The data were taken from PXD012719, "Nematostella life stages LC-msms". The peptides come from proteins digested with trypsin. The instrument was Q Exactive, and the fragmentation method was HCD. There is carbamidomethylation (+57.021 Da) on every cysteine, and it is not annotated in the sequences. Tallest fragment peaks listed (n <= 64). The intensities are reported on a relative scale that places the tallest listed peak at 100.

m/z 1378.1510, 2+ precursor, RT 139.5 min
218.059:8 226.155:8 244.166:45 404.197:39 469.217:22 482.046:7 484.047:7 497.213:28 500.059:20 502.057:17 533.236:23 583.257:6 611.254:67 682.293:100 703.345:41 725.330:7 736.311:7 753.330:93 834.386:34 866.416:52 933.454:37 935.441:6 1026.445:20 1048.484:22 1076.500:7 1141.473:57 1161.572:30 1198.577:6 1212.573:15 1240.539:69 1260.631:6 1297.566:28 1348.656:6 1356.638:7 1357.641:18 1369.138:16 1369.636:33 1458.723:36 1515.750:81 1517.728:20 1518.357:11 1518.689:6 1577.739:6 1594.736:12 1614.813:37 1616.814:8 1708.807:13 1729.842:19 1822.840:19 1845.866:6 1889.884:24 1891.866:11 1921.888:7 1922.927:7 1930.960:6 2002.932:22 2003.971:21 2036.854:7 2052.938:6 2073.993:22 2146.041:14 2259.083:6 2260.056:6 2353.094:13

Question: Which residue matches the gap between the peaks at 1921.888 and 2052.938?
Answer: With a residue mass of 131.040, methionine (M) matches the gap of 131.050.

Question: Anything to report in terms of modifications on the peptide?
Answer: Yes; cyclisation to pyroglutamate on the N-terminus.

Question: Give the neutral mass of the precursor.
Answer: 2754.287 Da, which is the difference m/z − 1.00728 multiplied by 2.

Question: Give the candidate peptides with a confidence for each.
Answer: (-17.03)-QFTHNAALCDVGPTVLDVMGLECPK
Probability correct: 99%
Other possibilities: none close

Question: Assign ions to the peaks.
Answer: {"226.155": "y2-H2O", "244.166": "y2", "404.197": "y3", "469.217": "a4", "497.213": "b4", "533.236": "y4", "611.254": "b5", "682.293": "b6", "703.345": "y6", "736.311": "b7-NH3", "753.330": "b7", "834.386": "y7", "866.416": "b8", "933.454": "y8", "1026.445": "b9", "1048.484": "y9", "1141.473": "b10", "1161.572": "y10", "1198.577": "y22++", "1240.539": "b11", "1260.631": "y11", "1297.566": "b12", "1369.138": "precursor-H2O++", "1369.636": "precursor-NH3++", "1458.723": "y13", "1515.750": "y14", "1594.736": "b15", "1614.813": "y15", "1729.842": "y16", "1822.840": "b17", "1889.884": "y17", "1921.888": "b18", "2002.932": "y18", "2052.938": "b19", "2073.993": "y19", "2259.083": "y21"}